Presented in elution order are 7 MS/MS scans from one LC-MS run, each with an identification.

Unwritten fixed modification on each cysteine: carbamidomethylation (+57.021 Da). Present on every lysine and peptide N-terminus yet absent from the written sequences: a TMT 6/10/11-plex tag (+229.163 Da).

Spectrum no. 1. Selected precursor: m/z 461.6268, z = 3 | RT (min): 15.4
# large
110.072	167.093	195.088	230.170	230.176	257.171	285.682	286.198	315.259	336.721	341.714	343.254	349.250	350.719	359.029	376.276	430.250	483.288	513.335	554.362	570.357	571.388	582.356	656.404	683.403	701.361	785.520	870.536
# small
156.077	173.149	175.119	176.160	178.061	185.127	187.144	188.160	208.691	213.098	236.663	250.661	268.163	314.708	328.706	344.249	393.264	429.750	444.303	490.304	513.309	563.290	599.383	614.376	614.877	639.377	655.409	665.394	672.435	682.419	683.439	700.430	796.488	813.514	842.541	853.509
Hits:
1. RGGVTLGHK (firm, 99%)
Identified fragments:
| m/z | ion |
|---|---|
| 110.072 | imm H |
| 167.093 | internal GH-CO |
| 195.088 | internal GH |
| 230.170 | tag ion |
| 250.661 | b3++ |
| 257.171 | y2++ |
| 285.682 | y3++ |
| 341.714 | b5-H2O++ |
| 350.719 | b5++ |
| 376.276 | y1 |
| 483.288 | b3-NH3 |
| 513.335 | y2 |
| 570.357 | y3 |
| 571.388 | a4 |
| 582.356 | b4-NH3 |
| 599.383 | b4 |
| 672.435 | a5 |
| 682.419 | b5-H2O |
| 683.403 | b5-NH3 |
| 683.439 | y4 |
| 700.430 | b5 |
| 785.520 | a6 |
| 796.488 | b6-NH3 |
| 813.514 | b6 |
| 842.541 | a7 |
| 853.509 | b7-NH3 |
| 870.536 | b7 |

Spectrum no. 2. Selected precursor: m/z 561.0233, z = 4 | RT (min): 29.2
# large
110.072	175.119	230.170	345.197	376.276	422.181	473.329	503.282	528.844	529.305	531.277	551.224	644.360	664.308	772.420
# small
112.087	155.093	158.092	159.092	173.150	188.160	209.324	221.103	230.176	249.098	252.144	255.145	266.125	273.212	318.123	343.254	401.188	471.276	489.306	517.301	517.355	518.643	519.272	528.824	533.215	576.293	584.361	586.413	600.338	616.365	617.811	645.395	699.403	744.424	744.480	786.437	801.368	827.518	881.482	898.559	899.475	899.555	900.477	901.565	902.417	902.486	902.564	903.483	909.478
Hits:
1. DWIQHQNTSTHIESCR (firm, 99%)
Identified fragments:
| m/z | ion |
|---|---|
| 110.072 | imm H |
| 112.087 | imm R-NH3 |
| 158.092 | y1-NH3 |
| 159.092 | imm W |
| 175.119 | y1 |
| 230.170 | tag ion |
| 266.125 | internal QH |
| 318.123 | y2-NH3 |
| 345.197 | b1 |
| 401.188 | y6++ |
| 422.181 | y3 |
| 503.282 | a2 |
| 519.272 | b6++ |
| 531.277 | b2 |
| 533.215 | y4-H2O |
| 551.224 | y4 |
| 576.293 | b7++ |
| 616.365 | a3 |
| 617.811 | b8-H2O++ |
| 644.360 | b3 |
| 664.308 | y5 |
| 744.424 | a4 |
| 772.420 | b4 |
| 801.368 | y6 |
| 881.482 | a5 |
| 902.417 | y7 |
| 909.478 | b5 |

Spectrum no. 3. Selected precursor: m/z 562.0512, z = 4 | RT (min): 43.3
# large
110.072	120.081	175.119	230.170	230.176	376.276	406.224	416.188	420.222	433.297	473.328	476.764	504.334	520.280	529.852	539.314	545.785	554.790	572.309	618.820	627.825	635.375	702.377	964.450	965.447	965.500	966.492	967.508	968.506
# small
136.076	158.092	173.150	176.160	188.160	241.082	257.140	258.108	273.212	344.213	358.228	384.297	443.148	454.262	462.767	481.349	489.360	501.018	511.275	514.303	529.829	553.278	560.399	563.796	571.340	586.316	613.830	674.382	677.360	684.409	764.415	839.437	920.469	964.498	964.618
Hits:
1. ATHYHLSSQVQEMAGK (firm, 99%)
Identified fragments:
| m/z | ion |
|---|---|
| 110.072 | imm H |
| 136.076 | imm Y |
| 230.170 | tag ion |
| 258.108 | internal QE |
| 273.212 | a1 |
| 376.276 | y1 |
| 420.222 | b5++ |
| 433.297 | y2 |
| 476.764 | b6++ |
| 504.334 | y3 |
| 511.275 | b7-H2O++ |
| 520.280 | b7++ |
| 539.314 | b3 |
| 554.790 | b8-H2O++ |
| 563.796 | b8++ |
| 618.820 | b9-H2O++ |
| 627.825 | b9++ |
| 635.375 | y4 |
| 674.382 | a4 |
| 677.360 | b10++ |
| 702.377 | b4 |
| 764.415 | y5 |
| 839.437 | b5 |

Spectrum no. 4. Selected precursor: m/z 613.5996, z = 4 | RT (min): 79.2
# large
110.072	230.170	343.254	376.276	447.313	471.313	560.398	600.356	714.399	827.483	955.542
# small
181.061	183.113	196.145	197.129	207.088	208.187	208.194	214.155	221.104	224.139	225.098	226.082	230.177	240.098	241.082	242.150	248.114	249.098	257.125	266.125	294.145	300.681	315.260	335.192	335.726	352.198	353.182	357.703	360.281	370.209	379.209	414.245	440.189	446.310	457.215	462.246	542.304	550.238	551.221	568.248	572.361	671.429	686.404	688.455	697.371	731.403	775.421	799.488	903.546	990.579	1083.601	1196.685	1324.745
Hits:
1. LQENLQQLQHSTNQLAK (firm, 99%)
Identified fragments:
| m/z | ion |
|---|---|
| 110.072 | imm H |
| 207.088 | internal HS-H2O |
| 214.155 | internal LQ-CO |
| 225.098 | internal HS |
| 230.170 | tag ion |
| 242.150 | internal LQ |
| 257.125 | internal QQ |
| 266.125 | internal QH |
| 315.260 | a1 |
| 343.254 | b1 |
| 370.209 | internal LQQ |
| 376.276 | y1 |
| 379.209 | internal LQH |
| 440.189 | internal HSTN |
| 447.313 | y2 |
| 471.313 | b2 |
| 542.304 | y12+++ |
| 560.398 | y3 |
| 572.361 | a3 |
| 600.356 | b3 |
| 671.429 | y4-NH3 |
| 686.404 | a4 |
| 688.455 | y4 |
| 697.371 | b4-NH3 |
| 714.399 | b4 |
| 731.403 | b10++ |
| 799.488 | a5 |
| 827.483 | b5 |
| 903.546 | y6 |
| 955.542 | b6 |
| 990.579 | y7 |
| 1083.601 | b7 |
| 1196.685 | b8 |
| 1324.745 | b9 |

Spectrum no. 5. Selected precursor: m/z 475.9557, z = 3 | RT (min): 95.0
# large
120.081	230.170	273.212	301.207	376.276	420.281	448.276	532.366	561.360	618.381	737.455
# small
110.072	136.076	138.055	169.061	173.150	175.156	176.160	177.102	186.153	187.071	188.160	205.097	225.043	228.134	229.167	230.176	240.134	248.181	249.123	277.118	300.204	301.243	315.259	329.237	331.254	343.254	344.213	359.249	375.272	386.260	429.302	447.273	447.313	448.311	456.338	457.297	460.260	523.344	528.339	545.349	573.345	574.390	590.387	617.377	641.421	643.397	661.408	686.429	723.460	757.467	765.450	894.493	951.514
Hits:
1. AFIGFEGVK (firm, 99%)
Identified fragments:
| m/z | ion |
|---|---|
| 120.081 | imm F |
| 169.061 | internal EG-H2O |
| 177.102 | internal GF-CO |
| 187.071 | internal EG |
| 205.097 | internal GF |
| 230.170 | tag ion |
| 249.123 | internal FE-CO |
| 273.212 | a1 |
| 277.118 | internal FE |
| 301.207 | b1 |
| 359.249 | y1-NH3 |
| 376.276 | y1 |
| 420.281 | a2 |
| 448.276 | b2 |
| 532.366 | y3 |
| 561.360 | b3 |
| 590.387 | a4 |
| 618.381 | b4 |
| 643.397 | y4-H2O |
| 661.408 | y4 |
| 737.455 | a5 |
| 765.450 | b5 |
| 894.493 | b6 |
| 951.514 | b7 |

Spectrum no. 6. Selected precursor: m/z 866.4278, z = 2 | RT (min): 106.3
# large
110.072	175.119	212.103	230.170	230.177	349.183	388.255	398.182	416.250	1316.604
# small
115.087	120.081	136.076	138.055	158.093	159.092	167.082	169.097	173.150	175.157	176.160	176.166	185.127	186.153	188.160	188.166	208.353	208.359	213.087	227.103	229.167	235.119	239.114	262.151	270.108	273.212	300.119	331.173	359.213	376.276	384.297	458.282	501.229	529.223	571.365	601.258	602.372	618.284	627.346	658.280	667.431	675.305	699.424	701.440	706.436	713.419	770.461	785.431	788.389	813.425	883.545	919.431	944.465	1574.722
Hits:
1. WPNWMIGGPDSSR (firm, 99%)
Identified fragments:
| m/z | ion |
|---|---|
| 158.093 | y1-NH3 |
| 159.092 | imm W |
| 175.119 | y1 |
| 212.103 | internal GGP |
| 230.170 | tag ion |
| 262.151 | y2 |
| 270.108 | internal GPD |
| 300.119 | internal PDS |
| 331.173 | y3-H2O |
| 349.183 | y3 |
| 388.255 | a1 |
| 398.182 | internal PNW |
| 416.250 | b1 |
| 529.223 | internal PNWM |
| 601.258 | y6-NH3 |
| 618.284 | y6 |
| 627.346 | b3 |
| 658.280 | y7-NH3 |
| 675.305 | y7 |
| 785.431 | a4 |
| 788.389 | y8 |
| 813.425 | b4 |
| 919.431 | y9 |
| 944.465 | b5 |
| 1316.604 | y12 |

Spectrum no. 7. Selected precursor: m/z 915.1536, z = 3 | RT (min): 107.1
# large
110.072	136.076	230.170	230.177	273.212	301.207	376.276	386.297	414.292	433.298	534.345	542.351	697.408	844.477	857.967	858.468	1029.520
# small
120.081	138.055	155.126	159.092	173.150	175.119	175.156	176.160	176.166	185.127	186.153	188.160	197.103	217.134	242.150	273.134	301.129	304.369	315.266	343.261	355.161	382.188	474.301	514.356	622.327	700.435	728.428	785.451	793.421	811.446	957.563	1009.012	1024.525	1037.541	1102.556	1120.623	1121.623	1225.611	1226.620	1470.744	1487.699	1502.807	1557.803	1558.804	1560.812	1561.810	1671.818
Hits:
1. AIQWGEDGRPFHYLFYTGK (firm, 99%)
Identified fragments:
| m/z | ion |
|---|---|
| 110.072 | imm H |
| 120.081 | imm F |
| 136.076 | imm Y |
| 159.092 | imm W |
| 230.170 | tag ion |
| 242.150 | internal IQ |
| 273.134 | internal HY-CO |
| 273.212 | a1 |
| 301.129 | internal HY |
| 301.207 | b1 |
| 376.276 | y1 |
| 382.188 | internal PFH |
| 386.297 | a2 |
| 414.292 | b2 |
| 433.298 | y2 |
| 514.356 | a3 |
| 534.345 | y3 |
| 542.351 | b3 |
| 697.408 | y4 |
| 700.435 | a4 |
| 728.428 | b4 |
| 785.451 | b5 |
| 844.477 | y5 |
| 857.967 | y12++ |
| 858.468 | y12++ M+1 |
| 957.563 | y6 |
| 1029.520 | b7 |
| 1120.623 | y7 |
| 1121.623 | y7 M+1 |
| 1225.611 | b9-NH3 |

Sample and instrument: Sample source (organism): Homo sapiens. Digestion of the proteins employed trypsin. The fragmentation method was HCD, and the measurements were made on Q Exactive HF.